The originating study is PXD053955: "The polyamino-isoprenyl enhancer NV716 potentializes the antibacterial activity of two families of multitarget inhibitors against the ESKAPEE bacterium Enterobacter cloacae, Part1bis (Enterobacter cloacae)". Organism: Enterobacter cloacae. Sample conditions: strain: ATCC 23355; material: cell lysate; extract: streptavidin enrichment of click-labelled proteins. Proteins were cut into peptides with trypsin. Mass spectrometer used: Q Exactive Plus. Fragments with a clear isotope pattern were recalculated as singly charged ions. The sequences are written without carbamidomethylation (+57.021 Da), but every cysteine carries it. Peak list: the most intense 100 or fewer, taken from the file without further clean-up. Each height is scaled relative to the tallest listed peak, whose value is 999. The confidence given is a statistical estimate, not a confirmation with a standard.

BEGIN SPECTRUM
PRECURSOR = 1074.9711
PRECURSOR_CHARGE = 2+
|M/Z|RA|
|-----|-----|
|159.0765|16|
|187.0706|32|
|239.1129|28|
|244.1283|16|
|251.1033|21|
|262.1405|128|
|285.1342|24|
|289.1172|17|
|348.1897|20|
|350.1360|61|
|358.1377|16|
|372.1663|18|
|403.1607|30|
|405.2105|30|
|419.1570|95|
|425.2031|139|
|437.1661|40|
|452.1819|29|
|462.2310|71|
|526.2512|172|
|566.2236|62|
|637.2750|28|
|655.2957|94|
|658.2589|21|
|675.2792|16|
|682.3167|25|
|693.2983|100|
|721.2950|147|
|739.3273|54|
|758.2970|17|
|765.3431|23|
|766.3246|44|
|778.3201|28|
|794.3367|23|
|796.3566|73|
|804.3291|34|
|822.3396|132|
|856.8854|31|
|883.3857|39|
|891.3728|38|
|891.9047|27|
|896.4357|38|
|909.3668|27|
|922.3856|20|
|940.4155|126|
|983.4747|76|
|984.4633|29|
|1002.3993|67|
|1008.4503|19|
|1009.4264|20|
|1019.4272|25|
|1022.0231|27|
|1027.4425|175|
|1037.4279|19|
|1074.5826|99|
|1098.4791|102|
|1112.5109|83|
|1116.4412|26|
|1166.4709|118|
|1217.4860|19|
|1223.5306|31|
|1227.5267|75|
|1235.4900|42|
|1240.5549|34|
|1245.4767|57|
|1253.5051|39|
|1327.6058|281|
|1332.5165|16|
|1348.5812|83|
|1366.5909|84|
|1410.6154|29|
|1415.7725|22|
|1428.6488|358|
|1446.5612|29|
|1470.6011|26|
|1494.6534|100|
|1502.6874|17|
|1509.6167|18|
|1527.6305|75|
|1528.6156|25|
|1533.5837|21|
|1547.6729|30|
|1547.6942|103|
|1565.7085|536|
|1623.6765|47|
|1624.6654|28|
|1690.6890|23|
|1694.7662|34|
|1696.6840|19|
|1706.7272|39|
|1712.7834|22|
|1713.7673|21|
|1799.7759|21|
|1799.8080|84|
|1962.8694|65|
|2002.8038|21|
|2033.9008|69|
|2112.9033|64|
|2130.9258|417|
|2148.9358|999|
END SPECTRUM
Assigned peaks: [(262.14, "y2 +DK"), (425.20, "y3 +Y"), (526.25, "y4 +T"), (655.30, "y5 +E"), (896.44, "y7 +LQ"), (983.47, "y8 +S"), (1112.51, "y9 +E"), (1240.55, "y10 +Q"), (1327.61, "y11 +S"), (1428.65, "y12 +T"), (1565.71, "y13 +H"), (1712.78, "y14 +F"), (856.89, "y14++"), (1799.81, "y15 +S"), (1962.87, "y16 +Y"), (2033.90, "y17 +A"), (187.07, "b2 +DA"), (350.14, "b3 +Y"), (437.17, "b4 +S"), (721.30, "b6 +FH"), (822.34, "b7 +T"), (909.37, "b8 +S"), (1037.43, "b9 +Q"), (1166.47, "b10 +E"), (1253.51, "b11 +S"), (1366.59, "b12 +L"), (1494.65, "b13 +Q"), (1623.68, "b14 +E"), (2002.80, "b17 +TYD"), (244.13, "y2-H2O"), (637.28, "y5-H2O"), (765.34, "y6-H2O"), (766.32, "y6-NH3"), (1223.53, "y10-NH3"), (1410.62, "y12-H2O"), (1547.69, "y13-H2O"), (1694.77, "y14-H2O"), (891.90, "y15-NH3++"), (1008.45, "y17-H2O++"), (419.16, "b4-H2O"), (566.22, "b5-H2O"), (804.33, "b7-H2O"), (891.37, "b8-H2O"), (1019.43, "b9-H2O"), (1235.49, "b11-H2O"), (1348.58, "b12-H2O"), (675.28, "b12-NH3++"), (739.33, "b13-NH3++"), (1706.73, "b15-H2O"), (159.08, "a2"), (693.30, "a6"), (2148.94, "p"), (239.11, "internal HT"), (251.10, "internal YS"), (285.13, "internal FH"), (372.17, "internal SFH")]
Best match: DAYSFHTSQESLQETYDK
Probability: 99%
Mods: none
Chemical formula: C93H133N23O36
Theoretical neutral mass: 2147.9284 Da
Intensity explained: 70%
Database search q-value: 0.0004
Neutral mass: 2147.928 Da